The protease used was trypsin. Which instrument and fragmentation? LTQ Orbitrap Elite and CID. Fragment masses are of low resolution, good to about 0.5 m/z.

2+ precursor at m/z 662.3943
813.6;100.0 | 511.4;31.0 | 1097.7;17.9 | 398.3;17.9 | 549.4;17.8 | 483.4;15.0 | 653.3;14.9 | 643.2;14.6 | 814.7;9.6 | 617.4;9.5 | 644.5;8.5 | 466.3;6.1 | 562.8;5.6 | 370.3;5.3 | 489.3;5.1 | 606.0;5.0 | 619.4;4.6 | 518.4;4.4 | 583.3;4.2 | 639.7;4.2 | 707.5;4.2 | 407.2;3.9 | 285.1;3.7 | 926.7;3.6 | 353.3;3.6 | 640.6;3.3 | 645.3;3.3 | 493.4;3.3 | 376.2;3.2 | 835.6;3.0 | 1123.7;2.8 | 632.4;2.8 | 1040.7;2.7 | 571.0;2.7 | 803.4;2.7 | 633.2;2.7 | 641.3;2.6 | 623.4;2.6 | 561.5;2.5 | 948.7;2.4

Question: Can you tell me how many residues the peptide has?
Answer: 15 residues long.

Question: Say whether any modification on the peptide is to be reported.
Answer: None.

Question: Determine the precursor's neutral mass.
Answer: The value is 1322.774 Da, the product of (m/z − 1.00728) and 2.

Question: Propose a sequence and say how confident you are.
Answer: {"IIGGGLPVGALGGSR": "99%"}

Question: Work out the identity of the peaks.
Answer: y4 376.2 | y5 489.3 | y7 617.4 | y9 813.6 | y9++ 407.2 | y10 926.7 | y12 1040.7 | y13 1097.7 | y13++ 549.4 | y14++ 606.0 | b5 398.3 | b6 511.4 | b8 707.5 | b10 835.6 | b11 948.7 | b6-H2O 493.4 | a5 370.3 | a6 483.4 | parent-H2O++ 653.3 | y9 isotope 814.7

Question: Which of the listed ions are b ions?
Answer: b5, b6, b8, b10 and b11.

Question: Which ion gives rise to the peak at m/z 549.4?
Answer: For m/z 549.4, the assignment is y13++: the last 13 residues (GGGLPVGALGGSR), charge 2+.